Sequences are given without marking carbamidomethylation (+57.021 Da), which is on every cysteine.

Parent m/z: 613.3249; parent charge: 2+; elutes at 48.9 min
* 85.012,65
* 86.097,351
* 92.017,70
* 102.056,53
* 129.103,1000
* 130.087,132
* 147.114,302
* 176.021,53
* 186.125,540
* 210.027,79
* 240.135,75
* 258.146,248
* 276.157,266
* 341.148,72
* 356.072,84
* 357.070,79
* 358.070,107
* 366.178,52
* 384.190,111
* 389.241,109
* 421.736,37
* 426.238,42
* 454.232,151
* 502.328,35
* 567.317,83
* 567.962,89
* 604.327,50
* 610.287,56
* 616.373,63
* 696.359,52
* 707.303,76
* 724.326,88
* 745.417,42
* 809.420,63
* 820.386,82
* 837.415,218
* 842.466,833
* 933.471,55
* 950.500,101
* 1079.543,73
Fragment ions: 147.114 = y1+ +K; 276.157 = y2+ +E; 389.241 = y3+ +I; 502.328 = y4+ +I; 616.373 = y5+ +N; 745.417 = y6+ +E; 842.466 = y7+ +P; 421.736 = y7++; 384.190 = b4+; 610.287 = b6+ +PE; 724.326 = b7+ +N; 837.415 = b8+ +I; 950.500 = b9+ +I; 1079.543 = b10+ +E; 129.103 = y1-H2O+; 130.087 = y1-NH3+; 258.146 = y2-H2O+; 366.178 = b4-H2O+; 707.303 = b7-NH3+; 820.386 = b8-NH3+; 933.471 = b9-NH3+; 809.420 = a8+; 604.327 = precursor-H2O++; 186.125 = GK internal; 341.148 = PEN internal; 454.232 = PENI internal; 567.317 = PENII internal; 696.359 = PENIIE internal; 86.097 = imm(L/I); 102.056 = imm(E)
Matches:
* (-17.03)-QSGKPENIIEK | very high, 99%
Mass error: +0.2 ppm
Share of listed intensity explained: 88%
Backbone bonds with an ion: 7 of 10
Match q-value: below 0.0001

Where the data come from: Protease used: trypsin. The mass spectrometer was Q Exactive.